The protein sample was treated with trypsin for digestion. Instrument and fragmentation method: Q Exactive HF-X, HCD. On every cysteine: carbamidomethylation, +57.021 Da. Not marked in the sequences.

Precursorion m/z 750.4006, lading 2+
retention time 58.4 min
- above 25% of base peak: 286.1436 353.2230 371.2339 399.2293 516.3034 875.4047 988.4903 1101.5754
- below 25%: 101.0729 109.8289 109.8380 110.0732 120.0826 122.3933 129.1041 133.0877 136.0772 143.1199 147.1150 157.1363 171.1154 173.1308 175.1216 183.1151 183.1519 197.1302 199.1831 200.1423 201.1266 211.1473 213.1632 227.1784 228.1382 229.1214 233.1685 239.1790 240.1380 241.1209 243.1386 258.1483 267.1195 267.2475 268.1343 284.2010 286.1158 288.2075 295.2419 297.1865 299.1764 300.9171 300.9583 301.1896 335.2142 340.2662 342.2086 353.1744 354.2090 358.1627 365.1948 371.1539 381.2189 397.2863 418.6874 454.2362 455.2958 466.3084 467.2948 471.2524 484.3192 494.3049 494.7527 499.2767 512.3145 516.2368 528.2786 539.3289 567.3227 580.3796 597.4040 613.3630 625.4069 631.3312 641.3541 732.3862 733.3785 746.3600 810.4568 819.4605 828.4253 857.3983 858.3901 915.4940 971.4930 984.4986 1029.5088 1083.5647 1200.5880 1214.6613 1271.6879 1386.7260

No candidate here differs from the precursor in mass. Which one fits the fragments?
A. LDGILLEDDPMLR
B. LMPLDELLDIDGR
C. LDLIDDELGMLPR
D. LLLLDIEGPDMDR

A. b and y ion matches: 15 for A, 1 for B, 6 for C and 3 for D.

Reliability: 0.99
Identified fragments: y1+ at 175.1216; y2+ at 288.2075; y4+ at 516.3034; y5+ at 631.3312; y6+ at 746.3600; y7+ at 875.4047; y8+ at 988.4903; y8++ at 494.7527; y9+ at 1101.5754; y10+ at 1214.6613; y11+ at 1271.6879; b2+ at 229.1214; b3+ at 286.1436; b4+ at 399.2293; b5+ at 512.3145; b6+ at 625.4069; b9+ at 984.4986; y4-NH3+ at 499.2767; y7-H2O+ at 857.3983; y9-H2O+ at 1083.5647; b3-H2O+ at 268.1343; b4-H2O+ at 381.2189; b5-H2O+ at 494.3049; a2+ at 201.1266; a3+ at 258.1483; a4+ at 371.2339; a5+ at 484.3192; a6+ at 597.4040; int(GI-CO) at 143.1199; int(GI) at 171.1154; int(IL-CO) at 199.1831; int(IL) at 227.1784; int(LE) at 243.1386; int(GIL) at 284.2010; int(ILL) at 340.2662; int(LED) at 358.1627; int(GILL) at 397.2863; int(LLED) at 471.2524